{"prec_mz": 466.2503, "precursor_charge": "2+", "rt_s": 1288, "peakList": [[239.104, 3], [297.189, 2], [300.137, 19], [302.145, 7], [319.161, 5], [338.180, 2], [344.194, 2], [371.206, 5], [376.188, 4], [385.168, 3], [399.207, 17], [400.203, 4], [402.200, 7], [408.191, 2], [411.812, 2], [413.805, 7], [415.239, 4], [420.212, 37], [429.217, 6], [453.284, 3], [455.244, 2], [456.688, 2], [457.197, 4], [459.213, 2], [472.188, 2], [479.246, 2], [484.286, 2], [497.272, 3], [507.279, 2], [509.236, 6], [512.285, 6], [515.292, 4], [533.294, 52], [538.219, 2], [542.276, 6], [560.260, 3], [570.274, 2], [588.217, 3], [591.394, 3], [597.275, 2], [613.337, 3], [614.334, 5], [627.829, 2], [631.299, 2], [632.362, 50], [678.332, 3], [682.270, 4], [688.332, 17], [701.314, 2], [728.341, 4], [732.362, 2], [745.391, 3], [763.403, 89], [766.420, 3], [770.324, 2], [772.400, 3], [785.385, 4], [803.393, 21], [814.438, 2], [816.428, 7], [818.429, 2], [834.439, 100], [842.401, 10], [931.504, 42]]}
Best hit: PAMVITDGK (0.99)
Calculated mass: 930.4845 Da; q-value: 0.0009; From protein: TonB-linked outer membrane protein, SusC/RagA family (SAMN05444388_103166, A0A1M5KPX7); Taxon: Flavobacterium johnsoniae; Observed mass: 930.486 Da; Order not fixed by the main ion series: D7-G8
Peak assignments: 319.161 = y3 | 420.212 = y4 | 533.294 = y5 | 632.362 = y6 | 763.403 = y7 | 834.439 = y8 | 300.137 = b3 | 399.207 = b4 | 512.285 = b5 | 613.337 = b6 | 785.385 = b8 | 402.200 = y4-18 | 745.391 = y7-18 | 816.428 = y8-18 | 415.239 = int AMVI

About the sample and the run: This one is from Flavobacterium johnsoniae. Digestion enzyme: trypsin. Instrument used: timsTOF Pro.